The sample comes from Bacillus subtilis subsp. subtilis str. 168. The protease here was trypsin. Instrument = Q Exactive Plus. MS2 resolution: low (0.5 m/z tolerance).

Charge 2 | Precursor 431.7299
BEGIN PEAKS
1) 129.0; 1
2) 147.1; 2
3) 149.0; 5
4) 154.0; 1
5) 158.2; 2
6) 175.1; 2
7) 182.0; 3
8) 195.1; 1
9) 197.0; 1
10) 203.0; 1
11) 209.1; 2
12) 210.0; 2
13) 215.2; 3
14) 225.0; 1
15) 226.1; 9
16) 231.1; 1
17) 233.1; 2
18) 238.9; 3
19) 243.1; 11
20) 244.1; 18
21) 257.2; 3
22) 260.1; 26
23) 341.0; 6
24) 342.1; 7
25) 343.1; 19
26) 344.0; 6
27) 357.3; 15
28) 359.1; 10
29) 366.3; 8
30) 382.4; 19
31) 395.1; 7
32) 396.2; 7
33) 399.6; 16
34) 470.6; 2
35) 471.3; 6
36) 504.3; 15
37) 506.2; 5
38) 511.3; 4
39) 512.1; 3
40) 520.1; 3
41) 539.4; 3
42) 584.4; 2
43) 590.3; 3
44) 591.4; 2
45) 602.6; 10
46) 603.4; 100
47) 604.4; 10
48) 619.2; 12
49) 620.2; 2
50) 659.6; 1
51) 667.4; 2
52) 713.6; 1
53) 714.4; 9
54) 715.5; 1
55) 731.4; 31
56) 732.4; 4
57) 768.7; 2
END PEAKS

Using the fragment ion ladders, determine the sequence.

The precursor's neutral mass is 861.445 Da, given m/z 431.7299 and charge 2+.

The y series is read from the C-terminus and starts from water plus a proton (19.018):
y1 147.1: +128.1 = K/Q
y2 244.1: +97.0 = P
y3 357.3: +113.2 = L/I
y4 504.3: +147.0 = a mass that would fit F, or M(+15.99)
y5 603.4: +99.1 = V
y6 731.4: +128.0 = K/Q
Difference between MH+ and the last y ion: 131.1 = M

b series, read from the N-terminus, beginning at a proton (1.007):
b2 260.1: +259.1 = possibly C + R, or K/Q + M
b3 359.1: +99.0 = V
b4 506.2: +147.1 = a mass that would fit F, or M(+15.99)
b5 619.2: +113.0 = L/I
From: last b ion; to: whole peptide (MH+ - H2O); difference: 225.2 = possibly K/Q + P

So far the sequence reads M(K/Q)V{147.1}LP(K/Q), with masses in place of the unread parts. Leu and Ile weigh the same, so both are written L.

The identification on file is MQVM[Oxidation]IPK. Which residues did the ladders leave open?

The gap of 147.1 is M[Oxidation], calculated 147.035.
The peptide's calculated mass is 861.445 Da.

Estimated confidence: almost certain
Annotation: {"y1": 147.1, "y2-H2O": 226.1, "b2-NH3": 243.1, "y2": 244.1, "b2": 260.1, "b3-NH3": 342.1, "y3": 357.3, "b3": 359.1, "y6²⁺": 366.3, "y4": 504.3, "b4": 506.2, "y5": 603.4, "y5 isotope": 604.4, "b5": 619.2, "b5 isotope": 620.2, "y6-NH3": 714.4, "y6-NH3 isotope": 715.5, "y6": 731.4, "y6 isotope": 732.4}